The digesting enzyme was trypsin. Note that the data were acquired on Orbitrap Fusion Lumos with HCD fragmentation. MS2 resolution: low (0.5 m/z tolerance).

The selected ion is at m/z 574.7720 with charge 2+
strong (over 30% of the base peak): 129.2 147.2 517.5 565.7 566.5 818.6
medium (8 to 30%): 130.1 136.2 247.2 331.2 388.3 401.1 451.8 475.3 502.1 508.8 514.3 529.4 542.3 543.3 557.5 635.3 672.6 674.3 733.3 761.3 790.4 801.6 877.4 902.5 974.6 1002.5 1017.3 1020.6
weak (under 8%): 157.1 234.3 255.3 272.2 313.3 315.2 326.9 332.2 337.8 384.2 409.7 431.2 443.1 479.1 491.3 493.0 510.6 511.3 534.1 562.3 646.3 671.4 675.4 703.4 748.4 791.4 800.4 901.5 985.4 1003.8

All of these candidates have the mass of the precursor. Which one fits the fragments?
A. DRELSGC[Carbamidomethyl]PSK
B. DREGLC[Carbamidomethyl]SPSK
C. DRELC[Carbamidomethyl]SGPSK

C, which is DRELC[Carbamidomethyl]SGPSK. Matching b and y ions: 15 for A, 12 for B and 19 for C.

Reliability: secure, 99%
Matched peaks: y(1)-H2O = 129.2, y(1) = 147.2, y(2) = 234.3, b(2)-NH3 = 255.3, b(2) = 272.2, y(3)-H2O = 313.3, y(3) = 331.2, b(3)-NH3 = 384.2, y(4) = 388.3, y(5) = 475.3, b(4) = 514.3, y(9)++ = 517.5, p-H2O++ = 565.7, y(6) = 635.3, b(5) = 674.3, b(5) isotope = 675.4, y(7) = 748.4, b(6) = 761.3, a(7) = 790.4, b(7)-H2O = 800.4, b(7) = 818.6, y(8) = 877.4, b(9)-NH3 = 985.4, b(9) = 1002.5